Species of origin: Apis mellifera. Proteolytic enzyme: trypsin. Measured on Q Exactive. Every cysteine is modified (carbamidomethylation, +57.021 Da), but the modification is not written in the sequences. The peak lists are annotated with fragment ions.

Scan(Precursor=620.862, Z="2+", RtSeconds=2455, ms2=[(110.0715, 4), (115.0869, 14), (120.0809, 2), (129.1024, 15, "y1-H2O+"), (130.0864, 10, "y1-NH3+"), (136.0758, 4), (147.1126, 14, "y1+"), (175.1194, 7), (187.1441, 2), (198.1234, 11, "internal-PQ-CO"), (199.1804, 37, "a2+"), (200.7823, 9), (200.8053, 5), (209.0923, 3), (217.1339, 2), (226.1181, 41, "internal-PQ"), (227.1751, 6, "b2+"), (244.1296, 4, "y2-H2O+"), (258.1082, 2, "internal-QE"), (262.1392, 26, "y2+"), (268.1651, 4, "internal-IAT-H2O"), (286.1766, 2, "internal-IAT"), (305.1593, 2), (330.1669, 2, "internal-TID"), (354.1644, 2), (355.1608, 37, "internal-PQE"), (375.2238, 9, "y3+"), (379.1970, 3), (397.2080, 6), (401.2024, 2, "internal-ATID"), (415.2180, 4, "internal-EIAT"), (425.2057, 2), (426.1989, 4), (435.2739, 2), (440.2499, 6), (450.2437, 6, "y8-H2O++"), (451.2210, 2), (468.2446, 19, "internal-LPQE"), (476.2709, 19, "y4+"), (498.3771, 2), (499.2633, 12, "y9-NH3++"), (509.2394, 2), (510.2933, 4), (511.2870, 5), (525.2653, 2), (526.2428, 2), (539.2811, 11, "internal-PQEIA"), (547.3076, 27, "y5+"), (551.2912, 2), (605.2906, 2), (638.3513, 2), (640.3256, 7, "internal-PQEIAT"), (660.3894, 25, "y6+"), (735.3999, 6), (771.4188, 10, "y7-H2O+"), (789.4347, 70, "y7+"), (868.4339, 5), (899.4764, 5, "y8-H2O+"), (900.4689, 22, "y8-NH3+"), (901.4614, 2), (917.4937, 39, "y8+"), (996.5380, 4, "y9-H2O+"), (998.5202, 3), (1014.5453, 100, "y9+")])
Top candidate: LLPQEIATIDK (confidence 0.99)
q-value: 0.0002 | Protein match: tRNA (guanine(26)-N(2))-dimethyltransferase (LOC552018, A0A7M7GNJ2) | Location: 799-809 | Organism: Apis mellifera | Residues whose order the peaks leave open: none